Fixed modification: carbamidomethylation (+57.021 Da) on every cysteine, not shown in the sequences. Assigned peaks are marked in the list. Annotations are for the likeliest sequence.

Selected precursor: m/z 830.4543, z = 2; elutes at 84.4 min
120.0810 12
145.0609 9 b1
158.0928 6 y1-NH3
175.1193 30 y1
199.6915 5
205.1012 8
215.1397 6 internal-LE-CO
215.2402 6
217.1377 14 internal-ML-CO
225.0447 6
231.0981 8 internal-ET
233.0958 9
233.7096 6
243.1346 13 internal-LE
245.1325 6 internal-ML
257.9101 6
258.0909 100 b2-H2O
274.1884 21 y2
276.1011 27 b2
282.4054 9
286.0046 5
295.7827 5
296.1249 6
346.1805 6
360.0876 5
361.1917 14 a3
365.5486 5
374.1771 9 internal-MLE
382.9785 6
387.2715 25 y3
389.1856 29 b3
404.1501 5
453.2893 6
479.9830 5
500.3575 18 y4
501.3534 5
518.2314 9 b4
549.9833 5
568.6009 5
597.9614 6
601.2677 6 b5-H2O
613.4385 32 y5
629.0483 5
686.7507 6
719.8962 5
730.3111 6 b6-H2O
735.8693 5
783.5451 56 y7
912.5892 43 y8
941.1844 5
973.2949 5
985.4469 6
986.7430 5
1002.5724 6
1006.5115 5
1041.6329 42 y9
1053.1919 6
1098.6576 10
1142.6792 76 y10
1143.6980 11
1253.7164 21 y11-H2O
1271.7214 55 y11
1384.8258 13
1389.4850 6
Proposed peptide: (carb)-TMLETEEGILLLVR (0.99)
Mods: carbamylation on the N-terminus; Molecular formula: C72H126N18O24S; Calculated mass: 1658.8913 Da; Share of listed intensity explained: 74%; Bond coverage: 12 of 13; Order not shown by the fragments: G8-I9

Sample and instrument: Organism of origin: Homo sapiens. The sample: clinical group: histologically normal; time: adult; material: monocytes; extract: basic reversed-phase peptide fractionation; method: basic reversed-phase fractionation, LTQ Orbitrap Elite; fraction: 23. The proteins were cleaved with trypsin. Tandem mass spectra were obtained by HCD.